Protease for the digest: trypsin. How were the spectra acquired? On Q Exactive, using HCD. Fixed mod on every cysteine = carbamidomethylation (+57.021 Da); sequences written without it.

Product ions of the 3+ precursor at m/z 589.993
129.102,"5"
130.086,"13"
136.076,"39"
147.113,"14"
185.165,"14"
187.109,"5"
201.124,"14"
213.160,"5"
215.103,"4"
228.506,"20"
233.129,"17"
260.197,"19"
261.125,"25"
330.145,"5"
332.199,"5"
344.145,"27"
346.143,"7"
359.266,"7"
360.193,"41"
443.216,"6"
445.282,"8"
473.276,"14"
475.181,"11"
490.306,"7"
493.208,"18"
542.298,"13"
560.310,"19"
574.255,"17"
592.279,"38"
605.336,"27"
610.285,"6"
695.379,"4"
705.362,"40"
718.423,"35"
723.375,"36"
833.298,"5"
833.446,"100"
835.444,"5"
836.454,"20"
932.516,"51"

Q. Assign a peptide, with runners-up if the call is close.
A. PYVISYLVDLDMVLK (prob. 0.99)

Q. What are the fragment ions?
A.
- y1-18, 129.10
- y1-17, 130.09
- imm(Y), 136.08
- y1, 147.11
- internal VI-28, 185.17
- internal VD-28, 187.11
- internal IS, 201.12
- internal VI, 213.16
- internal VD, 215.10
- a2, 233.13
- y2, 260.20
- b2, 261.13
- a3, 332.20
- internal DLD, 344.15
- internal DMV, 346.14
- y3, 359.27
- b3, 360.19
- internal VDLD, 443.22
- a4, 445.28
- b4, 473.28
- y4, 490.31
- b5-18, 542.30
- b5, 560.31
- y5, 605.34
- a6, 695.38
- b6-18, 705.36
- y6, 718.42
- b6, 723.38
- y7, 833.45
- b7, 836.45
- y8, 932.52